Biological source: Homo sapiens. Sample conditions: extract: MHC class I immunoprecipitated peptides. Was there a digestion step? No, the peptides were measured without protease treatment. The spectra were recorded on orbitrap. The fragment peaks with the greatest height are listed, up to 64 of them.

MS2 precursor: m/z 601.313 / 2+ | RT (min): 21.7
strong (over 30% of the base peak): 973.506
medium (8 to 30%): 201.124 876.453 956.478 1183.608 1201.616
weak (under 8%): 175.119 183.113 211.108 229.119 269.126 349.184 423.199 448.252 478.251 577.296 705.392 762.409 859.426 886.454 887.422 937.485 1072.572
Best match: EVPNGKEVSSR [almost certain, 99%]
Mods: none; Formula: C49H84N16O19; Theoretical neutral mass: 1200.6099 Da; Bond coverage: 9 of 10; Taxon: Homo sapiens; Measured neutral mass: 1200.611 Da
Annotated peaks: 175.119 [y1], 201.124 [a2], 211.108 [b2-H2O], 229.119 [b2], 269.126 [PNG internal], 349.184 [y3], 448.252 [y4], 478.251 [y9-H2O²⁺], 577.296 [y5], 705.392 [y6], 762.409 [y7], 859.426 [y8-NH3], 876.453 [y8], 956.478 [y9-NH3], 973.506 [y9], 1072.572 [y10], 1201.616 [precursor]